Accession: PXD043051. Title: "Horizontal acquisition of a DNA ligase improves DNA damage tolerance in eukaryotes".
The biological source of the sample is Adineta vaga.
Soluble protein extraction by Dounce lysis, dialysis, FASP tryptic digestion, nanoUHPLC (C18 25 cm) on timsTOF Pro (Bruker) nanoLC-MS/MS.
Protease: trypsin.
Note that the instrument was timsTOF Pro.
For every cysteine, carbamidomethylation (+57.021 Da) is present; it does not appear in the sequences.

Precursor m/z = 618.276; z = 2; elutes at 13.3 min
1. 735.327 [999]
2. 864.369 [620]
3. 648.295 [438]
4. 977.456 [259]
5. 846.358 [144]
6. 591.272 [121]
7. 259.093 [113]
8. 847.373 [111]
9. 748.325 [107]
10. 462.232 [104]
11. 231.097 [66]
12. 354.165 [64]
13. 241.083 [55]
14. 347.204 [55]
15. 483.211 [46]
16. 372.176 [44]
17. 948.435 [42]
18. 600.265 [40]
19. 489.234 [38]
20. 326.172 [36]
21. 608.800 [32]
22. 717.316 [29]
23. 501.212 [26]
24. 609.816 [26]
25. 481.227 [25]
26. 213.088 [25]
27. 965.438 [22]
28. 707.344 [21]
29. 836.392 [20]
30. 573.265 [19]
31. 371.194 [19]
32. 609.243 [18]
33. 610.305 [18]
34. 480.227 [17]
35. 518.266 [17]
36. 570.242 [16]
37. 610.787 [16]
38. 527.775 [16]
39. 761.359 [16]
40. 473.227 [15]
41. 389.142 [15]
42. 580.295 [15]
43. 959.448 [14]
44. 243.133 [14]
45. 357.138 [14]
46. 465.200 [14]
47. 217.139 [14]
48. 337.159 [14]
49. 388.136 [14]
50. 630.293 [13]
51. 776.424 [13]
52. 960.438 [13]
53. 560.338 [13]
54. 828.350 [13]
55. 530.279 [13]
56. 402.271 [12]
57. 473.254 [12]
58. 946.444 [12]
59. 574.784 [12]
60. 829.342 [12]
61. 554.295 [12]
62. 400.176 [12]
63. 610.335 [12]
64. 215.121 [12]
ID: EELESGEDTAR, probability 99%
Chemical formula: C48H78N14O24; Monoisotopic mass: 1234.5313 Da; Share of listed intensity explained: 79%; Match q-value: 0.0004; Measured neutral mass: 1234.537 Da; Residues the ladder does not order: T9-R11
Fragment ions:
1. 735.327 [999] (y7)
2. 864.369 [620] (y8)
3. 648.295 [438] (y6)
4. 977.456 [259] (y9)
5. 846.358 [144] (y8-H2O)
6. 591.272 [121] (y5)
7. 259.093 [113] (b2)
8. 847.373 [111] (n/a)
9. 748.325 [107] (n/a)
10. 462.232 [104] (y4)
11. 231.097 [66] (a2)
12. 354.165 [64] (b3-H2O)
13. 241.083 [55] (b2-H2O)
14. 347.204 [55] (y3)
15. 483.211 [46] (b4-H2O)
16. 372.176 [44] (b3)
17. 948.435 [42] (n/a)
18. 600.265 [40] (n/a)
19. 489.234 [38] (y9^2)
20. 326.172 [36] (n/a)
21. 608.800 [32] (n/a)
22. 717.316 [29] (y7-H2O)
23. 501.212 [26] (b4)
24. 609.816 [26] (n/a)
25. 481.227 [25] (n/a)
26. 213.088 [25] (n/a)
27. 965.438 [22] (n/a)
28. 707.344 [21] (n/a)
29. 836.392 [20] (n/a)
30. 573.265 [19] (y5-H2O)
31. 371.194 [19] (n/a)
32. 609.243 [18] (n/a)
33. 610.305 [18] (n/a)
34. 480.227 [17] (y9-H2O^2)
35. 518.266 [17] (n/a)
36. 570.242 [16] (b5-H2O)
37. 610.787 [16] (n/a)
38. 527.775 [16] (n/a)
39. 761.359 [16] (n/a)
40. 473.227 [15] (a4)
41. 389.142 [15] (n/a)
42. 580.295 [15] (n/a)
43. 959.448 [14] (y9-H2O)
44. 243.133 [14] (int EL)
45. 357.138 [14] (n/a)
46. 465.200 [14] (n/a)
47. 217.139 [14] (n/a)
48. 337.159 [14] (n/a)
49. 388.136 [14] (n/a)
50. 630.293 [13] (y6-H2O)
51. 776.424 [13] (n/a)
52. 960.438 [13] (y9-NH3)
53. 560.338 [13] (n/a)
54. 828.350 [13] (n/a)
55. 530.279 [13] (n/a)
56. 402.271 [12] (n/a)
57. 473.254 [12] (n/a)
58. 946.444 [12] (n/a)
59. 574.784 [12] (n/a)
60. 829.342 [12] (n/a)
61. 554.295 [12] (n/a)
62. 400.176 [12] (n/a)
63. 610.335 [12] (n/a)
64. 215.121 [12] (n/a)